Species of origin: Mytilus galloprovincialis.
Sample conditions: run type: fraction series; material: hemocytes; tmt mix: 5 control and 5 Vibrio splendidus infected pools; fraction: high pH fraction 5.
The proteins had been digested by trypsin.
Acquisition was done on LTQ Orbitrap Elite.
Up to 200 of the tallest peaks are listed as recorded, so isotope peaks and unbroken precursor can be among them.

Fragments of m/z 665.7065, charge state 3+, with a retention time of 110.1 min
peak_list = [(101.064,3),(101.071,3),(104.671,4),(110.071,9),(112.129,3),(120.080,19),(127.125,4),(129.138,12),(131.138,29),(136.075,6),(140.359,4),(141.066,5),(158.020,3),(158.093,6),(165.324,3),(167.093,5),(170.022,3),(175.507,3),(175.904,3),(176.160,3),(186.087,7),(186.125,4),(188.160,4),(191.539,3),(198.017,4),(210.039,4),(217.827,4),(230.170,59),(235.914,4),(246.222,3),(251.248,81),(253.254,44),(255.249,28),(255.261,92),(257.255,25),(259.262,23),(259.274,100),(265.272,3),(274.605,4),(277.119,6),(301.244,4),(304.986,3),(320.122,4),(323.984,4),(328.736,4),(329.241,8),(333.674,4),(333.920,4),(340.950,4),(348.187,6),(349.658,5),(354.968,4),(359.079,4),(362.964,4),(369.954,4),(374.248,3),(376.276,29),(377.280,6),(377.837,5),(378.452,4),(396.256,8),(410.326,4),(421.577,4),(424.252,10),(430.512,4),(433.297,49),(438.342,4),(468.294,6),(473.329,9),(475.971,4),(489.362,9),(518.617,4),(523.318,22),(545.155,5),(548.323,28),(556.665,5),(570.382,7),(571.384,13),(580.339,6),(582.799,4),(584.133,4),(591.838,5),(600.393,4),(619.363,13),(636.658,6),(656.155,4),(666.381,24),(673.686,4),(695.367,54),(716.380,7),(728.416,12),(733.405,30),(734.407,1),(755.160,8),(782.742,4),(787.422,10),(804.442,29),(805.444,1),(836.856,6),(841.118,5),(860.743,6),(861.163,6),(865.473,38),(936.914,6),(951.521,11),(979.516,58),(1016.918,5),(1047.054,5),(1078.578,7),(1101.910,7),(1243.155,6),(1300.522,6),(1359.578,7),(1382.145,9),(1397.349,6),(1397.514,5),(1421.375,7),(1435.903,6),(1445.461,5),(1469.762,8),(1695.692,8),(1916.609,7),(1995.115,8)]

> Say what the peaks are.
| m/z | ion |
|---|---|
| 230.170 | tag ion |
| 979.516 | b(7) |
| 695.367 | b(4) |
| 433.297 | y(2) |
| 865.473 | b(6) |
| 733.405 | y(5) |
| 804.442 | y(6) |
| 376.276 | y(1) |
| 131.138 | reporter ion |
| 548.323 | y(3) |
| 523.318 | b(2) |
| 619.363 | y(4) |
| 129.138 | reporter ion |
| 951.521 | a(7) |
| 787.422 | y(6)-NH3 |
| 424.252 | b(1) |
| 110.071 | imm H |
| 396.256 | a(1) |
| 716.380 | y(5)-NH3 |
| 1078.578 | b(8) |
| 377.280 | y(1) isotope |
| 580.339 | b(3) |
| 348.187 | b(4)++ |
| 127.125 | reporter ion |
| 805.444 | y(6) isotope |
| 734.407 | y(5) isotope |

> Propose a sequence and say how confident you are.
(+229.16)-H(+57.02)VGDLGNVLANADGK(+229.16) (0.90)

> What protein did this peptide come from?
superoxide dismutase (MGAL_10B067307, A0A8B6HN15), residues 105 to 119.

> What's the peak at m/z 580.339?
m/z 580.339 is identified as b(3), representing the first 3 residues (HVG), charge 1+.